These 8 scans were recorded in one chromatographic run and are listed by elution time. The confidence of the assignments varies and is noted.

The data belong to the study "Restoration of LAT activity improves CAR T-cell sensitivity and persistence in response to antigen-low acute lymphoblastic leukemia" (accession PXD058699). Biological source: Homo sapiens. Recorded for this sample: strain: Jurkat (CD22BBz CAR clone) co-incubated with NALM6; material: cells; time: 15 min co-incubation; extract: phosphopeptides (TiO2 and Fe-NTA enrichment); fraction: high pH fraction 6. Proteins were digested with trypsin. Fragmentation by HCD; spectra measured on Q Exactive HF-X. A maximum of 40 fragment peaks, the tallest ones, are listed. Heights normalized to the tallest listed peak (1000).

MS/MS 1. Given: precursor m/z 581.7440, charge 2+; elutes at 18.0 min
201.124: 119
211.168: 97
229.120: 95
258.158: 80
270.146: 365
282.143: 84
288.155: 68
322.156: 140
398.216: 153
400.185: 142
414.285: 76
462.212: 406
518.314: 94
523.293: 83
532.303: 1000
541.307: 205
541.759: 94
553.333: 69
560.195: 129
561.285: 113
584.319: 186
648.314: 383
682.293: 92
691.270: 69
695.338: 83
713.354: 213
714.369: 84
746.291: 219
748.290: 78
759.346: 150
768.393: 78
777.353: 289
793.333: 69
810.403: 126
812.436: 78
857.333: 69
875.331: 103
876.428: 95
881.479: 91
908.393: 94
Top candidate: TSVESVGT[Phospho]M[Oxidation]R
Conf.: fairly confident
Modified residues: phosphorylation on T8 and oxidation on M9; Bond coverage: 4 of 9
What each peak is: 258.158 (y2-CH4SO); 270.146 (b3-H2O); 288.155 (b3); 322.156 (y2); 462.212 (y4-H3PO4); 560.195 (y4); 561.285 (y5-H3PO4); 648.314 (y6-H3PO4); 682.293 (y6-CH4SO); 746.291 (y6); 777.353 (y7-H3PO4); 857.333 (y7-H2O); 875.331 (y7); 876.428 (y8-H3PO4)

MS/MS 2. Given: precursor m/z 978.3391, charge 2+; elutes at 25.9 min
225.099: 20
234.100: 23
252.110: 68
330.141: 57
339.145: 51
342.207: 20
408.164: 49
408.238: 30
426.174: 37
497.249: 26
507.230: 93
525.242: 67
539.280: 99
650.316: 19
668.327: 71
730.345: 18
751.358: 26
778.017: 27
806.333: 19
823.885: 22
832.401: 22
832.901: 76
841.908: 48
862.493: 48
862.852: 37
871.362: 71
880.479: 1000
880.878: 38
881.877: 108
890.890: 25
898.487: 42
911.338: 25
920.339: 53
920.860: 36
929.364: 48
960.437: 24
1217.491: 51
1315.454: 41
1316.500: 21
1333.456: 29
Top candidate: no confident match

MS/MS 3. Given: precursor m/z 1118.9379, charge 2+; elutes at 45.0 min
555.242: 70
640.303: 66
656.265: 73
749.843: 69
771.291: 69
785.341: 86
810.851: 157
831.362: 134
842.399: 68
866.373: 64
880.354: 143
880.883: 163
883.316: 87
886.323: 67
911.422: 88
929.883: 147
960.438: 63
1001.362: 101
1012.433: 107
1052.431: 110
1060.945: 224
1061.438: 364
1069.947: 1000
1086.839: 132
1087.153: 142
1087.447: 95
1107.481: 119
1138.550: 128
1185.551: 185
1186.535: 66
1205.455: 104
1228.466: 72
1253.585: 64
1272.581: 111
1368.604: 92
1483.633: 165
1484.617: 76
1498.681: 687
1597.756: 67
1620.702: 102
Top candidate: DSTSQHDDDNIS[Phospho]TTSGFSSR
Conf.: leaning
What each peak is: 640.303 (y6); 656.265 (b6); 771.291 (b7); 810.851 (y15-H3PO4++); 842.399 (y8); 886.323 (b8); 911.422 (y9-H3PO4); 1001.362 (b9); 1012.433 (y19-H3PO4++); 1052.431 (y19-H2O++); 1061.438 (y19++); 1069.947 (p-H3PO4++); 1138.550 (y11-H3PO4); 1228.466 (b11); 1253.585 (y12-H3PO4); 1368.604 (y13-H3PO4); 1483.633 (y14-H3PO4); 1620.702 (y15-H3PO4)

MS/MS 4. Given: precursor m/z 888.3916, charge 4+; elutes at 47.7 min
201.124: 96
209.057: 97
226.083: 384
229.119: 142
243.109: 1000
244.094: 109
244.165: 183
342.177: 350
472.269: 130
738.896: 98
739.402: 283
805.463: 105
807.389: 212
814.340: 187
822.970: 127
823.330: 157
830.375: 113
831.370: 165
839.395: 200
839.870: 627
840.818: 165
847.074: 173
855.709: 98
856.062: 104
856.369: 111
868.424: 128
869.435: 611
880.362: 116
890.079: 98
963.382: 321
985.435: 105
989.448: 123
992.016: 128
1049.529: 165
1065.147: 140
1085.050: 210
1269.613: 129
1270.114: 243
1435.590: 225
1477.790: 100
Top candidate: unknown

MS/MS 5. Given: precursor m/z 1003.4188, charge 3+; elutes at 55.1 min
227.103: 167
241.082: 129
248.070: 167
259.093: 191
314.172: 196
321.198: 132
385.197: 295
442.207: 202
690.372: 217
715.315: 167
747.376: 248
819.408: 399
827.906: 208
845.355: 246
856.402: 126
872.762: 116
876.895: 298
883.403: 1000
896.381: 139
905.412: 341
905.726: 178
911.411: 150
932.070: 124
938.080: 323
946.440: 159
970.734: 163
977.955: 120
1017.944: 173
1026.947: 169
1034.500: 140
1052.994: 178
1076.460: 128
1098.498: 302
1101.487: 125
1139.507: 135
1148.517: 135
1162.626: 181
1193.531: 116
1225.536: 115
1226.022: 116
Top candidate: no peptide assigned

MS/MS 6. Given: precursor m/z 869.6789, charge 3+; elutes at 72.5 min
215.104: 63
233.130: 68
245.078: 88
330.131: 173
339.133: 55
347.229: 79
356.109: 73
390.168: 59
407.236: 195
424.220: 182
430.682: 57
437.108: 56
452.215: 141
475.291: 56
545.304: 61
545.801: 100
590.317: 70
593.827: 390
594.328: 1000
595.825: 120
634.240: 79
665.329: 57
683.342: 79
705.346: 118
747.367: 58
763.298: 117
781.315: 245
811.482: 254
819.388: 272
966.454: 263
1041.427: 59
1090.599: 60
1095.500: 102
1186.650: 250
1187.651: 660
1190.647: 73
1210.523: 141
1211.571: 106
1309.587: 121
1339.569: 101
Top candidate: KLSSS[Phospho]S[Phospho]EPYEEDEFNDDQSIK
Conf.: doubtful
Alternatives: KLSS[Phospho]SS[Phospho]EPYEEDEFNDDQSIK (doubtful); KLS[Phospho]SSS[Phospho]EPYEEDEFNDDQSIK (doubtful); KLSS[Phospho]S[Phospho]SEPYEEDEFNDDQSIK (doubtful)
What each peak is (best match): 347.229 (y3); 390.168 (int. EPY); 475.291 (y4); 590.317 (y5); 634.240 (int. PYEED); 705.346 (y6); 781.315 (b7-H3PO4); 819.388 (y7); 966.454 (y8); 1041.427 (b9-H3PO4); 1095.500 (y9); 1210.523 (y10); 1339.569 (y11)

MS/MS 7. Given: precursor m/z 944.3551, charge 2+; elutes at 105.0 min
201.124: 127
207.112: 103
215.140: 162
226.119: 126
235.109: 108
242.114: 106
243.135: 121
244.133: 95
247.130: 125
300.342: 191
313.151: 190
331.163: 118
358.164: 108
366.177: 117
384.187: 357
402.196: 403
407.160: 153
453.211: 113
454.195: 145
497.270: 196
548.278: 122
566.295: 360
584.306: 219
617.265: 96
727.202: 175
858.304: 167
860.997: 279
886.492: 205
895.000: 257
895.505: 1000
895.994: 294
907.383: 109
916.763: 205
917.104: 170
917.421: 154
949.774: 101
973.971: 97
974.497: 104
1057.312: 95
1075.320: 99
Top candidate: AATSAISITS[Phospho]SDS[Phospho]EC[Carbamidomethyl]DI
Conf.: doubtful
Alternatives: AATSAISITS[Phospho]S[Phospho]DSEC[Carbamidomethyl]DI (doubtful); AATSAISITSS[Phospho]DS[Phospho]EC[Carbamidomethyl]DI (doubtful); AATSAIS[Phospho]ITSSDS[Phospho]EC[Carbamidomethyl]DI (doubtful)
What each peak is (best match): 226.119 (b3-H2O); 244.133 (b3); 247.130 (y2); 313.151 (b4-H2O); 331.163 (b4); 384.187 (b5-H2O); 402.196 (b5); 407.160 (y3); 497.270 (b6-H2O); 584.306 (b7-H2O); 1075.320 (y9-H3PO4)

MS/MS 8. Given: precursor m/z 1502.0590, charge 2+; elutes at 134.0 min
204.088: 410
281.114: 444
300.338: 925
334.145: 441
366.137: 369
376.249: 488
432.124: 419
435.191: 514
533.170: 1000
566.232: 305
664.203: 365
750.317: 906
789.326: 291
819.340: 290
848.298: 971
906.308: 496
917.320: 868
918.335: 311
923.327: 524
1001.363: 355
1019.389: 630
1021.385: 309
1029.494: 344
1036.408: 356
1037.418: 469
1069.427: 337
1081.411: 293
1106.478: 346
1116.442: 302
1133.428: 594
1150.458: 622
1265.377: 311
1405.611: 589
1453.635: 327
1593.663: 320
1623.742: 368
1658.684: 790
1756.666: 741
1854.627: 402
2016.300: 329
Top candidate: DDGEMGGNFLNPFQSESYS[Phospho]PSMTM[Oxidation]S[Phospho]V
Conf.: fairly confident
Modified residues: phosphorylation on S19, oxidation on M24 and phosphorylation on S25; Bond coverage: 8 of 25
What each peak is: 334.145 (y3-H3PO4); 432.124 (y3); 435.191 (y4-H3PO4); 533.170 (y4); 566.232 (y5-H3PO4); 664.203 (y5); 750.317 (y7-H3PO4); 848.298 (y7); 906.308 (b9-NH3); 917.320 (y8-H3PO4); 923.327 (b9); 1019.389 (b10-NH3); 1036.408 (b10); 1133.428 (b11-NH3); 1150.458 (b11); 1265.377 (y10)